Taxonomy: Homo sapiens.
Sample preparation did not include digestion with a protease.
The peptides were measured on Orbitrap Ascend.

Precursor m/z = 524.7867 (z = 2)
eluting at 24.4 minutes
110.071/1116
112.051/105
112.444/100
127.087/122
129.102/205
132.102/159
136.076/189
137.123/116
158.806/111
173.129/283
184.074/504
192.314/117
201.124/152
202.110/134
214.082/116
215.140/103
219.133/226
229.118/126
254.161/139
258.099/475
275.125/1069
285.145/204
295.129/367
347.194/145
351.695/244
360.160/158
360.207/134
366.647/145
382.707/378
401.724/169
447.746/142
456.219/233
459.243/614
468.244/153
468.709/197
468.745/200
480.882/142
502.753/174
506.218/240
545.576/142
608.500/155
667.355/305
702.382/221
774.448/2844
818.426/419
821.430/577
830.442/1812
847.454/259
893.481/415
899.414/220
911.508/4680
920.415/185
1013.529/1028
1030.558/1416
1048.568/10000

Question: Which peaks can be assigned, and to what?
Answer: y1+ at 132.102 | y2+ at 219.133 | y3+ at 347.194 | y7+ at 774.448 | y8+ at 911.508 | b2+ at 275.125 | b6+ at 702.382 | b6++ at 351.695 | b7+ at 830.442 | b8++ at 459.243 | y2-H2O+ at 201.124 | y8-NH3++ at 447.746 | p+ at 1048.568 | immonium H at 110.071

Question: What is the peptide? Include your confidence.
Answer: HHSRALQSI [99%]

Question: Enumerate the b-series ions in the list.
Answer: b2, b6, b7 and b8.

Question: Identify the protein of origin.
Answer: ATP-dependent zinc metalloprotease YME1L1 (YME1L1, Q96TA2), residues 184 to 192.

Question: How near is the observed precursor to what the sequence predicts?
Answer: Error in ppm: +1.4 (calculated m/z 524.7860).

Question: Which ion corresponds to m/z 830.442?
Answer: The signal at m/z 830.442 is annotated b7+: the first 7 residues (HHSRALQ), charge 1+.